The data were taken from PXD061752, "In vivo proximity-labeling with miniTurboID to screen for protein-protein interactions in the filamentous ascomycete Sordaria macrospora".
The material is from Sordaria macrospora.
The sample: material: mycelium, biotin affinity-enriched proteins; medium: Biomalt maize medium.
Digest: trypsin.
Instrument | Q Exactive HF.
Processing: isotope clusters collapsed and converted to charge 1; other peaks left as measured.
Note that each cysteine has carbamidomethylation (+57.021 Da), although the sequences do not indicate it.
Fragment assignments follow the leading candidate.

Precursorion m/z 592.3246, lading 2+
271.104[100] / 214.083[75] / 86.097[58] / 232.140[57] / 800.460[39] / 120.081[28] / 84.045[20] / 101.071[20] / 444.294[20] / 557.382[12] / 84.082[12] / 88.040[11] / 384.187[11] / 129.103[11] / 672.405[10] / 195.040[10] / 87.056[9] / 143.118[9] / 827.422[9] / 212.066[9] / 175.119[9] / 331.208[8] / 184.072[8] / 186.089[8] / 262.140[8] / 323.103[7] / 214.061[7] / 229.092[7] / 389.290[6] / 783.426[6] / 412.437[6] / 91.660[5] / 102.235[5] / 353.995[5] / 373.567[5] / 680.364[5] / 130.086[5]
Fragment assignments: y(1) at 175.12, y(2) at 232.14, y(3) at 331.21, y(4) at 444.29, y(5) at 557.38, y(6) at 672.41, y(7) at 800.46, b(3) at 214.08, b(4) at 271.10, b(5) at 384.19, a(3) at 186.09, Q-NH3 immonium at 84.05, L/I immonium at 86.10, D immonium at 88.04, Q immonium at 101.07
Proposed peptides: {"(+27.99)-GGAGLQDLLVGR": "90%"}
Modified residues: formylation on the N-terminus
Molecular formula: C50H86N16O17
Cleavages seen: 9 of 11
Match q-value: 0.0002
Protein: PRO22 (pro22, A0A8S8ZZ05)
Position in protein: 524-535
Order not shown by the fragments: G1-A3